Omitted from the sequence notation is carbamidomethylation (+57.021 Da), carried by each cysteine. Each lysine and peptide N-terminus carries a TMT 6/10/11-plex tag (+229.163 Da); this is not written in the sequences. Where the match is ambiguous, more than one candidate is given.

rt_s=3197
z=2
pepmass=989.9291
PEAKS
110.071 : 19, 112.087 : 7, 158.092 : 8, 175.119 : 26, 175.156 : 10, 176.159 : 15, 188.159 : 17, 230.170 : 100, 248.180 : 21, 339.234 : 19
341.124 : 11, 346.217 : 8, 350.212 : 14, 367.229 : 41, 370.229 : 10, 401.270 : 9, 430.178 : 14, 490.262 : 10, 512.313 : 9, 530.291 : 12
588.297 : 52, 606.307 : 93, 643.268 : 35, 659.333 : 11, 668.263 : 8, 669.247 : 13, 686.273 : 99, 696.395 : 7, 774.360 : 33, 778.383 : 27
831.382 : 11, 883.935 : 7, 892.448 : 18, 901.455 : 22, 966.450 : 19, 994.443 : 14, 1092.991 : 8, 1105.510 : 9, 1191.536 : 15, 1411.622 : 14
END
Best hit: GRS[+79.9663]PSPIGVGS[+79.9663]EMCR [25%] / GRS[+79.9663]PS[+79.9663]PIGVGSEMCR [25%] / GRSPS[+79.9663]PIGVGS[+79.9663]EMCR [10%]
Positional isomers that this scan does not fully resolve.
Measured neutral mass: 1977.844 Da
Explained peaks for the leading candidate: 230.170 is intact tag | 175.119 is y1 | 512.313 is b3-H3PO4 | 158.092 is y1-NH3 | 696.395 is b5-H3PO4 | 112.087 is imm(R-NH3)

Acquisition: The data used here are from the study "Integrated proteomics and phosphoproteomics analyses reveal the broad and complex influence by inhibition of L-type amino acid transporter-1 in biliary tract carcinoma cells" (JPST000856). Origin (species): Homo sapiens. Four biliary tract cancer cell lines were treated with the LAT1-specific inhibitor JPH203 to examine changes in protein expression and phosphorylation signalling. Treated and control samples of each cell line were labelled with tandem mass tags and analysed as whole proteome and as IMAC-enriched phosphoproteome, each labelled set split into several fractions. Sample conditions: strain: KKU-213; material: biliary tract cancer cells; extract: IMAC phosphopeptide enrichment. Digestion of the proteins employed trypsin. Instrument for these spectra: Q Exactive.